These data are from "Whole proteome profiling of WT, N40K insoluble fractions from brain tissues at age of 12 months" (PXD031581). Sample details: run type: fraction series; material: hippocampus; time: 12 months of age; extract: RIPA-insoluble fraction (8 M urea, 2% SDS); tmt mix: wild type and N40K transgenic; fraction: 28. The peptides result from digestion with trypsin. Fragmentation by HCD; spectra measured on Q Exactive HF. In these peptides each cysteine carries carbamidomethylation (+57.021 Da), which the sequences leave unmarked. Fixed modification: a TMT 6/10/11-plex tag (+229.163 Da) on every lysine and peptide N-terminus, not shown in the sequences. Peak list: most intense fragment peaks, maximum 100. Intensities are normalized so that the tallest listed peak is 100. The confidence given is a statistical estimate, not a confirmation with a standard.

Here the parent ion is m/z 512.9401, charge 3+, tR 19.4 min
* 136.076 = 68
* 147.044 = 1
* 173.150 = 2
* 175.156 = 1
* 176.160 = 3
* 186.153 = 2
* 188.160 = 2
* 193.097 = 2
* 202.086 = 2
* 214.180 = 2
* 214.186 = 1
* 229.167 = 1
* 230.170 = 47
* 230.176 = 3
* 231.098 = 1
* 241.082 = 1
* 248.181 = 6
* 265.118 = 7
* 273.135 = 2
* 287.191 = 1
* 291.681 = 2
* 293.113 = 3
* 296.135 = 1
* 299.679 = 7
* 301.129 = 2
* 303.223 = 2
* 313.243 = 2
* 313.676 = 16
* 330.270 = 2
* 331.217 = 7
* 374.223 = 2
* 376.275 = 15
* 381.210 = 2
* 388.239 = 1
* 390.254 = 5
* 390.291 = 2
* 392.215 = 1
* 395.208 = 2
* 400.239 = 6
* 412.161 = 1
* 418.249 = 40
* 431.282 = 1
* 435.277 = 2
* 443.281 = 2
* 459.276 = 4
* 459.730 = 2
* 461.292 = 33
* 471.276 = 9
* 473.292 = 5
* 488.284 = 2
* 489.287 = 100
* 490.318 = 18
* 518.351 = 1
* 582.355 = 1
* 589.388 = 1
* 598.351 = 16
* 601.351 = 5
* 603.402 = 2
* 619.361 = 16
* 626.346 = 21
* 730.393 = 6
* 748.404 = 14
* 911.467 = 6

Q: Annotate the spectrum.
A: 376.275: y1 +K | 490.318: y2 +N | 619.361: y3 +E | 748.404: y4 +E | 911.467: y5 +Y | 331.217: b1 +T | 418.249: b2 +S | 489.287: b3 +A | 626.346: b4 +H | 313.676: b4 2+ | 395.208: b5 2+ +Y | 459.730: b6 2+ +E | 473.292: y2-NH3 | 601.351: y3-H2O | 730.393: y4-H2O | 400.239: b2-H2O | 471.276: b3-H2O | 303.223: a1 | 390.254: a2 | 461.292: a3 | 598.351: a4 | 265.118: int(YE-CO) | 273.135: int(HY-CO) | 293.113: int(YE) | 296.135: int(SAH) | 301.129: int(HY) | 136.076: immonium Y | 230.170: whole tag

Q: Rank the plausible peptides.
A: TSAHYEENK
Assignment confidence: almost certain